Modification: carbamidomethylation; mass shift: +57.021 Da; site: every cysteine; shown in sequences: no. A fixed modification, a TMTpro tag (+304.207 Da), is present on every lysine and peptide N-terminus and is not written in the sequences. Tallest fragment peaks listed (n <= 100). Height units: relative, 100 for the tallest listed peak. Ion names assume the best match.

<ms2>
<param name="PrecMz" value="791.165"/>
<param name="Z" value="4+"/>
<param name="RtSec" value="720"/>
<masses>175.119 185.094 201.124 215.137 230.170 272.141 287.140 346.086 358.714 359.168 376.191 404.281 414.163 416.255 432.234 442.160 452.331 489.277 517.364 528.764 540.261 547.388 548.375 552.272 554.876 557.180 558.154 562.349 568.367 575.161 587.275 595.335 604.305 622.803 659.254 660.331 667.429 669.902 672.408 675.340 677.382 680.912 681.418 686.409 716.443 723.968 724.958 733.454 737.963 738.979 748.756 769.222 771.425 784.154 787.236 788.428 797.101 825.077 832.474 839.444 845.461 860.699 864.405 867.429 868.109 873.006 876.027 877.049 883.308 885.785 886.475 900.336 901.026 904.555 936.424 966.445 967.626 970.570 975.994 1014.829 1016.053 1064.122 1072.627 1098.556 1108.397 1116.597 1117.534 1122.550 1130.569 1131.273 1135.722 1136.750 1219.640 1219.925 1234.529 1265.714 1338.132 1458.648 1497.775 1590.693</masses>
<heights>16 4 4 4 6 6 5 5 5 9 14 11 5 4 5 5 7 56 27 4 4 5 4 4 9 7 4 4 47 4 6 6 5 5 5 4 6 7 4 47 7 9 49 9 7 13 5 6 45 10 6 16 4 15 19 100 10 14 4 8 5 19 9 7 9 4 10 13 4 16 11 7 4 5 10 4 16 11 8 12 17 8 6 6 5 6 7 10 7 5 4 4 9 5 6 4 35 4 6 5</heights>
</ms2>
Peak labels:
- 175.119: y1
- 201.124: internal-IS
- 272.141: y2-NH3
- 346.086: internal-DDD
- 359.168: y3-NH3
- 376.191: y3
- 404.281: b1
- 442.160: internal-PDGGD
- 489.277: y4
- 517.364: b2
- 557.180: internal-PDGGDD
- 562.349: internal-EK
- 568.367: b5++
- 587.275: y5-NH3
- 604.305: y5
- 672.408: b7-H2O++
- 675.340: y6
- 681.418: b7++
- 737.963: b8++
- 788.428: y7
- 901.026: b12++
- 1016.053: b14++
- 1122.550: b16-NH3++
- 1135.722: b5
- 1458.648: y14-NH3
- 1590.693: y15
Potential peptides:
1) VLGEKPELPDGGDDDDIIADISNR [99%]
Chemical formula: C123[13C]14H223N31[15N]4O49 | Theoretical neutral mass: 3160.6385 Da | Cleavages seen: 14 of 23 | Protein match: Scinderin (SCIN, Q9Y6U3) | Position in protein: 223-246 | Precursor neutral mass: 3160.631 Da | Residues whose order the peaks leave open: G3-K5, P6-E7, D10-G12, D15-I17, S22-N23

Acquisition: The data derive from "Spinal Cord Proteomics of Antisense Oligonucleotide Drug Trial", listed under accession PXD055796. The material is from Homo sapiens. Recorded for this sample: run type: fraction series; material: spinal cord tissue; extract: high-pH reversed-phase peptide fraction; fraction: 62. Digestion protease: trypsin. Mass spectrometer: Orbitrap Astral. Fragmentation method: HCD.